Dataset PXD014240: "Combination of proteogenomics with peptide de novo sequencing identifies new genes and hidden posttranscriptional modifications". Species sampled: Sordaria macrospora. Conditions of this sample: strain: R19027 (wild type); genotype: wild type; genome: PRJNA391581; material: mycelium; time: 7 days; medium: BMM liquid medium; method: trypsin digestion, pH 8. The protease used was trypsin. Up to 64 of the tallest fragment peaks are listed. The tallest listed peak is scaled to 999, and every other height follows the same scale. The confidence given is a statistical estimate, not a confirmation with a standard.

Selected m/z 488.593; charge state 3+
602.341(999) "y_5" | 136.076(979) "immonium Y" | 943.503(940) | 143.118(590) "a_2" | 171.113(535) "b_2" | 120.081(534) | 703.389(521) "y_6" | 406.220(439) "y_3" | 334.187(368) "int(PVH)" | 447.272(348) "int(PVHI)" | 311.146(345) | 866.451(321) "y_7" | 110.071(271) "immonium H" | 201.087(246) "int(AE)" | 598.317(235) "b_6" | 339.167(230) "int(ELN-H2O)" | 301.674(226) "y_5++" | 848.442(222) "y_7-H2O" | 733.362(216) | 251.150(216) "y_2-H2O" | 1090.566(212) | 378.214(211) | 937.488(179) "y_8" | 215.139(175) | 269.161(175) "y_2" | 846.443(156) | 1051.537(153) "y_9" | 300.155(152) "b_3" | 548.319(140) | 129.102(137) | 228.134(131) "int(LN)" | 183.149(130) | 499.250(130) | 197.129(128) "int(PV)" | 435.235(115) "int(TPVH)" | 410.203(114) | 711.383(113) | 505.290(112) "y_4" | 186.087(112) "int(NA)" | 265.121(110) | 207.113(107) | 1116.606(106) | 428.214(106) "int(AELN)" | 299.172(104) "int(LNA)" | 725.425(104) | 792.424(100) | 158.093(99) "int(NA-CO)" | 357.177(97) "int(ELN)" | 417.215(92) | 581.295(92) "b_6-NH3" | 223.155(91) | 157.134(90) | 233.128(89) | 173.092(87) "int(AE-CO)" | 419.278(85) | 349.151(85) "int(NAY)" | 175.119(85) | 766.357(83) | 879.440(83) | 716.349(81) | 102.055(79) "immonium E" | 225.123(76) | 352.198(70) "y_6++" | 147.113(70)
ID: VAELNAYTPVHIH 99%
Modifications: none
Molecular formula: C67H102N18O19
Calculated monoisotopic mass: 1462.7569 Da
Backbone bonds with an ion: 10 of 12
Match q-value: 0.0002
Neutral mass: 1462.757 Da